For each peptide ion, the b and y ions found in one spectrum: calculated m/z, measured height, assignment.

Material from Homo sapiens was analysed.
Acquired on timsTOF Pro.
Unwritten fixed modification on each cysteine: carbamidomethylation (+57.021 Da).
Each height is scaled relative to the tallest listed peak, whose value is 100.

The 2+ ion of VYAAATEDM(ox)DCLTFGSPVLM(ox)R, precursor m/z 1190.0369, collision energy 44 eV
435.24 74 <y3>
476.25 60 <b5>
577.30 64 <b6>
631.36 47 <y5>
706.34 87 <b7>
775.41 60 <y7>
922.48 79 <y8>
968.40 77 <b9>
1023.53 100 <y9>
1083.43 24 <b10>
1136.61 76 <y10>
1356.54 56 <b12>
1411.67 11 <y12>
1604.66 21 <b14>

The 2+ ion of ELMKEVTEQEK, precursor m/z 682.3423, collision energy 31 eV
243.13 69 <b2>
276.16 69 <y2>
404.21 63 <y3>
533.26 100 <y4>
631.31 67 <b5>
634.30 70 <y5>
730.38 49 <b6>
831.43 19 <b7>
960.47 60 <b8>
1217.57 69 <b10>

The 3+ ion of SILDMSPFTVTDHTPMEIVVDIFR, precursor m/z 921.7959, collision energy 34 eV
314.21 100 <b3>
429.23 78 <b4>
435.27 97 <y3>
560.27 43 <b5>
647.31 20 <b6>
773.37 67 <b14^2>
1059.04 76 <y18^2>
1225.59 30 <y21^2>

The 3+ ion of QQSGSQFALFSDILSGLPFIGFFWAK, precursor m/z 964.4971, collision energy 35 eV
488.21 100 <b5>
616.27 37 <b6>
755.39 68 <y6>
834.37 29 <b8>
855.97 15 <y15^2>
1112.59 42 <y9>

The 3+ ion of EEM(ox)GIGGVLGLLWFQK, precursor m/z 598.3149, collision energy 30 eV
259.09 92 <b2>
361.21 80 <y5^2>
422.24 86 <y3>
463.15 77 <b4>
576.23 76 <b5>
608.32 95 <y4>
690.28 46 <b7>
721.40 73 <y5>
789.34 70 <b8>
834.49 50 <y6>
891.51 76 <y7>
902.43 45 <b9>
959.45 100 <b10>
1004.59 27 <y8>

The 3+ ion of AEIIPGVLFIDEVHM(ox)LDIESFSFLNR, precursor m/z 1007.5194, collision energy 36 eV
201.09 26 <b2>
289.16 35 <y2>
314.17 100 <b3>
427.26 61 <b4>
549.31 28 <y4>
581.33 26 <b6>
636.35 29 <y5>
680.40 26 <b7>
767.42 6 <b14^2>
783.41 31 <y6>
793.48 20 <b8>
870.45 20 <y7>
954.99 16 <b17^2>
1011.53 28 <b18^2>
1114.54 20 <y18^2>
1119.57 23 <b20^2>
1171.08 22 <y19^2>
1227.60 24 <y10>
1249.13 22 <y21^2>
1297.65 40 <y22^2>
1297.70 11 <b12>
1354.19 28 <y23^2>
1487.72 18 <y12>

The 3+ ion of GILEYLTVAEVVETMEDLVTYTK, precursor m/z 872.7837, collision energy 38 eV
248.16 21 <y2>
284.20 36 <b3>
411.22 24 <y3>
413.24 33 <b4>
512.27 100 <y4>
550.27 50 <y9^2>
576.30 26 <b5>
600.79 32 <y10^2>
611.34 33 <y5>
665.32 30 <y11^2>
689.39 70 <b6>
714.85 6 <y12^2>
724.42 33 <y6>
790.43 26 <b7>
828.91 23 <y14^2>
839.45 37 <y7>
864.42 19 <y15^2>
889.50 33 <b8>
960.54 25 <b9>
964.48 44 <y17^2>
968.49 38 <y8>
1089.58 38 <b10>
1099.53 76 <y9>
1102.56 18 <y19^2>
1167.08 14 <y20^2>
1188.65 14 <b11>
1200.58 33 <y10>
1287.72 30 <b12>
1329.62 19 <y11>
1416.76 3 <b13>
1428.69 18 <y12>
1527.76 6 <y13>

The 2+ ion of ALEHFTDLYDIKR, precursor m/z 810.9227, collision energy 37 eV
303.21 30 <y2>
416.30 34 <y3>
451.23 38 <b4>
531.32 62 <y4>
598.30 44 <b5>
694.39 70 <y5>
699.35 48 <b6>
807.47 43 <y6>
814.37 100 <b7>
922.50 11 <y7>
927.46 30 <b8>
1023.55 21 <y8>
1170.62 22 <y9>
1205.55 58 <b10>
1446.73 54 <b12>

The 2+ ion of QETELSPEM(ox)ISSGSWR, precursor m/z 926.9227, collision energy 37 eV
359.16 42 <b3>
488.20 52 <b4>
592.28 62 <y5>
601.28 50 <b5>
679.32 42 <y6>
688.31 42 <b6>
792.40 47 <y7>
939.44 100 <y8>
1165.53 53 <y10>

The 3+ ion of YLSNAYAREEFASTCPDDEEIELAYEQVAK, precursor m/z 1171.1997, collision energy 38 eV
445.28 100 <y4>
549.27 50 <b5>
708.33 76 <b12^2>
737.38 75 <y6>
802.37 86 <b14^2>
808.42 85 <y7>
874.91 94 <y15^2>
882.39 89 <b15^2>
921.50 75 <y8>
1048.97 53 <y18^2>
1050.55 96 <y9>
1110.46 74 <b19^2>
1231.53 75 <b21^2>
1344.62 73 <b11>
1388.11 68 <b24^2>
1647.72 68 <b28^2>

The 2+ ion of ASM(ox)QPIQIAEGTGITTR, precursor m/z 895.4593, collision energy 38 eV
306.11 64 <b3>
377.21 39 <y3>
434.17 100 <b4>
490.30 29 <y4>
531.22 10 <b5>
547.32 29 <y5>
644.31 39 <b6>
648.37 15 <y6>
705.39 32 <y7>
772.37 38 <b7>
834.43 35 <y8>
885.45 43 <b8>
905.47 59 <y9>
956.49 5 <b9>
1018.55 62 <y10>
1085.53 25 <b10>
1146.61 40 <y11>
1356.75 35 <y13>
1413.70 56 <b14>

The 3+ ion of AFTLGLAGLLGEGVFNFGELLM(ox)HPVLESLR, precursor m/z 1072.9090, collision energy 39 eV
320.16 67 <b3>
375.24 100 <y3>
433.24 65 <b4>
490.27 39 <b5>
603.35 49 <b6>
674.39 47 <b7>
731.41 74 <b8>
755.41 50 <y13^2>
844.49 72 <b9>
885.96 57 <y15^2>
950.54 21 <y8>
957.58 74 <b10>
959.50 40 <y16^2>
1009.03 36 <y17^2>
1014.60 18 <b11>
1037.54 49 <y18^2>
1102.06 79 <y19^2>
1130.58 33 <y20^2>
1143.64 25 <b12>
1187.12 85 <y21^2>
1272.17 56 <y23^2>
1307.69 47 <y24^2>
1392.74 49 <y26^2>

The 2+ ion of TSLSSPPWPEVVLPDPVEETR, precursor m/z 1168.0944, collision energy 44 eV
389.20 64 <b4>
534.25 50 <y4>
730.37 86 <y6>
856.42 68 <b8>
942.45 100 <y8>
1055.54 97 <y9>
1082.52 45 <b10>
1154.61 84 <y10>
1181.58 16 <b11>

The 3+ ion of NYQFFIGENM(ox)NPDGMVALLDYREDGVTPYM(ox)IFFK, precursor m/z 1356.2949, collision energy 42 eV
441.25 70 <y3>
553.24 39 <b4>
700.31 100 <b5>
813.39 52 <b6>
870.41 52 <b7>
961.49 11 <y7>
1062.53 29 <y8>
1241.11 33 <y21^2>
1260.54 39 <b10>
1503.18 70 <b26^2>